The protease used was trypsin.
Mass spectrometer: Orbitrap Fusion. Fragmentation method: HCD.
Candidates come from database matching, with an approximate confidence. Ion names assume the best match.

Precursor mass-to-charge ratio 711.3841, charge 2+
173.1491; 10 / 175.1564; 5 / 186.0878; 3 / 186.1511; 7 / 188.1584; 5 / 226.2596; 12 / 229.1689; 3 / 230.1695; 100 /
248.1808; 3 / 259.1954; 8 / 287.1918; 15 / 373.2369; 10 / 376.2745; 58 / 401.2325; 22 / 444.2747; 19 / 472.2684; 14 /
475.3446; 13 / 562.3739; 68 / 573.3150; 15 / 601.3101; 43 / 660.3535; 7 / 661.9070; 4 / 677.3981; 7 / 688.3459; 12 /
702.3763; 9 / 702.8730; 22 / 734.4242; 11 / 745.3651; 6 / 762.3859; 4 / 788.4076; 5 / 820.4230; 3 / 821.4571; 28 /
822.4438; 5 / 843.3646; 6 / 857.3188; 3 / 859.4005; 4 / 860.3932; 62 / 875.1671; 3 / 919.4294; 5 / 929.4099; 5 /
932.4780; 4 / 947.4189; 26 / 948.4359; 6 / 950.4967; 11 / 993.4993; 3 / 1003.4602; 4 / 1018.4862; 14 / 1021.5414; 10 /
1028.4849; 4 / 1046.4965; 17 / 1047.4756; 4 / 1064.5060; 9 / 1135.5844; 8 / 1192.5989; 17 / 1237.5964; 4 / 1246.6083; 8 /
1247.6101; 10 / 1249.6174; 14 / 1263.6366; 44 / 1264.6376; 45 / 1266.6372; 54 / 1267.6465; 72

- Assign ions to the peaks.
  230.1695 tag ion; 562.3739 y3; 860.3932 b7; 376.2745 y1; 601.3101 b4; 821.4571 y6; 947.4189 b8; 702.8730 parent-NH3(2+); 401.2325 b2; 444.2747 a3; 1046.4965 b9; 287.1918 b1; 573.3150 a4; 472.2684 b3; 475.3446 y2; 688.3459 b5; 734.4242 y5; 950.4967 y7; 373.2369 a2; 1021.5414 y8; 702.3763 parent-H2O(2+); 1135.5844 y9; 259.1954 a1; 660.3535 a5; 677.3981 y4; 843.3646 b7-NH3; 745.3651 b6; 919.4294 a8; 929.4099 b8-H2O; 1028.4849 b9-H2O; 932.4780 y7-H2O; 186.0878 internal NA

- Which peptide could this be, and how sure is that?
  #1 [+229.1629]-GNAESGDSVK[+229.1629] (confidence 99%)

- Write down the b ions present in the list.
  b1, b2, b3, b4, b5, b6, b7, b8 and b9.